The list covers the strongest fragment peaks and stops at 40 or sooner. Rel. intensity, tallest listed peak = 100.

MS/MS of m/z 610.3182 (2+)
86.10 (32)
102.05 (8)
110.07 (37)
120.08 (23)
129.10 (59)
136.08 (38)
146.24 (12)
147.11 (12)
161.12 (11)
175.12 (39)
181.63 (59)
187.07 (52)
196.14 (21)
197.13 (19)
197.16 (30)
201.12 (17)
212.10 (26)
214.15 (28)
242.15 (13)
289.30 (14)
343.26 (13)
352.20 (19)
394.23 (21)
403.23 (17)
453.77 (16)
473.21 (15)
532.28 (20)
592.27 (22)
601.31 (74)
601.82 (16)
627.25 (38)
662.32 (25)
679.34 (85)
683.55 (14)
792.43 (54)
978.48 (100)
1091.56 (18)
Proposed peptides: {"QLGEIFELDR": 0.99}
Molecular formula: C54H86N14O18
Calculated mass: 1218.6245 Da
Share of listed intensity explained: 53%
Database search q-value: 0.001
Source protein: Photosystem II CP47 reaction center protein (psbB, P56777)
Protein positions: 425-434
Precursor neutral mass: 1218.622 Da
Termini: one end was not made by the enzyme
Order not fixed by the main ion series: G3-E4, L8-D9
Assignments: y1 175.12 | y3 403.23 | y4 532.28 | y5 679.34 | y6 792.43 | y8 978.48 | y9 1091.56 | b2 242.15 | y5-17 662.32 | a2 214.15 | precursor-18^2+ 601.31 | internal-GE 187.07 | immonium L/I 86.10 | immonium E 102.05 | immonium F 120.08

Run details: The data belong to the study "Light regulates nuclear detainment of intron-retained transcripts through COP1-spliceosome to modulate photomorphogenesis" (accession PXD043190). The analysed material came from Arabidopsis thaliana. The sample: genotype: DCS2 overexpression (YFP tag); treatment: immunoprecipitation bait DCS2 (YFP tag). Proteolysis: trypsin. Mass spectrometer Orbitrap Fusion, fragmentation HCD.